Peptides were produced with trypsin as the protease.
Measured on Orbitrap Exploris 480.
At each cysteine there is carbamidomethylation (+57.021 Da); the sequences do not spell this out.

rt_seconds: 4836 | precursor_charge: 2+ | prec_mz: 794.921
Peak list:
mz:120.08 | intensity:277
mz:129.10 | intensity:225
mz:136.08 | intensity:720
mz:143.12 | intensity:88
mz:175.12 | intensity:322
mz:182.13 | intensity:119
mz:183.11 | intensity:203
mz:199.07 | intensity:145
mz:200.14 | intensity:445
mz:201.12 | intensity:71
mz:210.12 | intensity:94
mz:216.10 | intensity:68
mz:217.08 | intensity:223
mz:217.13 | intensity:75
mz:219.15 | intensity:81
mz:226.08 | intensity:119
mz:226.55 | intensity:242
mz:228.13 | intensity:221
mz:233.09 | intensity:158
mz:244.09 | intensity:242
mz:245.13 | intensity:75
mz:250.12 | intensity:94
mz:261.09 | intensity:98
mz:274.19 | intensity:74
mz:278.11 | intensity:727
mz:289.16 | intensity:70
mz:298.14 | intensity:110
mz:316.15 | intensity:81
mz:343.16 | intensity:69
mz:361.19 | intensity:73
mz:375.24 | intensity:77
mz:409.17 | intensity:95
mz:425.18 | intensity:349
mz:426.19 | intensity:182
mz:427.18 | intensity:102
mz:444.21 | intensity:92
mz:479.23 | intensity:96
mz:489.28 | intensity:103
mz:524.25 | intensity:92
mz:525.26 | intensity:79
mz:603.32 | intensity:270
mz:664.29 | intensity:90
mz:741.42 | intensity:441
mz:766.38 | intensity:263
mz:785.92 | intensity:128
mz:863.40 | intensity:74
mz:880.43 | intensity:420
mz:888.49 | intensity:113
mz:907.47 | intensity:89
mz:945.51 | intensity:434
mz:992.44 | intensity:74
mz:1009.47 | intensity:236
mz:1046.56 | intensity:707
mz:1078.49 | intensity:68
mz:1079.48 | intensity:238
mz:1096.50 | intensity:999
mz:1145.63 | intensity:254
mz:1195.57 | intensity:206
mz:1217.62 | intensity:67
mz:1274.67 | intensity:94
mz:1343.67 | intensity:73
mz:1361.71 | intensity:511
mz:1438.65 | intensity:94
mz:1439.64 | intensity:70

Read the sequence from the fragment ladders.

The precursor has m/z 794.921 and charge 2+, which gives a neutral mass of 1587.827 Da.

y series, C-terminal end first, starting from the mass of water plus a proton (19.018):
y1 175.12: +156.10 = R
y ion 289.16: +114.04 = tentatively N, or G + G
y ion 741.42: +452.26 = a stretch that the mass alone does not identify
y ion 888.49: +147.07 = F
y ion 945.51: +57.02 = G
y ion 1046.56: +101.05 = T
y ion 1145.63: +99.07 = V
y ion 1274.67: +129.04 = E
y ion 1361.71: +87.04 = S
The whole peptide (MH+) lies 227.12 above the last y ion, matching a gap that may be A + R, or L/I + N, or Q + V (this step gives no order)

b series, N-terminal end first, starting from the mass of a proton (1.007):
b2 228.13: +227.12 = a gap that may be A + R, or L/I + N, or Q + V (this step gives no order)
b4 444.21: +216.08 = a gap that may be D + T, or E + S (this step gives no order)

These singly charged ions give only part of the sequence: {227.12}SEVTGF{452.26}{114.04}R.

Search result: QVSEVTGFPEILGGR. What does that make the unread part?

227.12 = QV (calculated 227.127)
452.26 = PEIL (calculated 452.263)
114.04 = GG (calculated 114.043)
Whole peptide: calculated 1587.826 Da, measured 1587.827.

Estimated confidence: almost certain, 99%
Assignments:
m/z 1046.56: y10
m/z 1361.71: y13
m/z 200.14: a2
m/z 741.42: y7
m/z 945.51: y9
m/z 175.12: y1
m/z 120.08: imm(F)
m/z 1145.63: y11
m/z 228.13: b2
m/z 426.19: b4-18
m/z 785.92: precursor-18^2+
m/z 888.49: y8
m/z 298.14: b3-17
m/z 427.18: b4-17
m/z 1274.67: y12
m/z 210.12: b2-18
m/z 444.21: b4
m/z 525.26: b5-18
m/z 289.16: y3